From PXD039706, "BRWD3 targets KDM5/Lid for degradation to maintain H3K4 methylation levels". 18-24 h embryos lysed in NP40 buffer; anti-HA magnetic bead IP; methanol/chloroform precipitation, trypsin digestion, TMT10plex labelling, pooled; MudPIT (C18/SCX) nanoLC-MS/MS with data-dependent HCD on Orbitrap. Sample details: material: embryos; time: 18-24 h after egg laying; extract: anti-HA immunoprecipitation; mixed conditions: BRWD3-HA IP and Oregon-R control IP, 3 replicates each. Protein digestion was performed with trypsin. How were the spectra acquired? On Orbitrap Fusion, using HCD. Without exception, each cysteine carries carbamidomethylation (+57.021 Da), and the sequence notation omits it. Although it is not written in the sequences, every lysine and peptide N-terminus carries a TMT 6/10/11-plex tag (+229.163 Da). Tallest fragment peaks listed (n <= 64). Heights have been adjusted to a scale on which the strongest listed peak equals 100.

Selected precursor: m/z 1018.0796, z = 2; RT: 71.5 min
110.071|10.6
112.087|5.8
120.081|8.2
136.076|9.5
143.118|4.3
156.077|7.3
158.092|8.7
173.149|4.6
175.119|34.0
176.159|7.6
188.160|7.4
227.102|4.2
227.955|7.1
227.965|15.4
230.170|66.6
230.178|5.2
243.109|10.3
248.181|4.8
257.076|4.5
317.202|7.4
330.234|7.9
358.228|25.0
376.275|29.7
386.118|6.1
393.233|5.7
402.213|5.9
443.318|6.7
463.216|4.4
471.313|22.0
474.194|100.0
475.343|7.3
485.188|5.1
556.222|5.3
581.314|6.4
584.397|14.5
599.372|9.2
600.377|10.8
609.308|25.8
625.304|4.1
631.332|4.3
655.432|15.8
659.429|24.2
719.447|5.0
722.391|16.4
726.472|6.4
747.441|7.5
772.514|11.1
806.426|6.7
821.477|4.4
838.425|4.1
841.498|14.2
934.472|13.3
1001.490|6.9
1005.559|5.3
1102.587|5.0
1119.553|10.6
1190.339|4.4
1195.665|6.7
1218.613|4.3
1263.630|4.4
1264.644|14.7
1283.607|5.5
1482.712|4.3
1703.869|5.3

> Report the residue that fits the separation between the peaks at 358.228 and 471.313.
It works out to 113.085, which fits leucine or isoleucine (L/I) (residue mass 113.084).

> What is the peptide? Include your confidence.
QLLAADYGSDLPSVK
Match probability: 0.99
Close rivals: n/a

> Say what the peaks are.
ion	m/z
y1 +K	376.275
y2 +V	475.343
y4 +PS	659.429
y5 +L	772.514
b1 +Q	358.228
b2 +L	471.313
b3 +L	584.397
b4 +A	655.432
b5 +A	726.472
b6 +D	841.498
b10	1263.630
a1	330.234
a2	443.318
imm Y	136.076
tag ion	230.170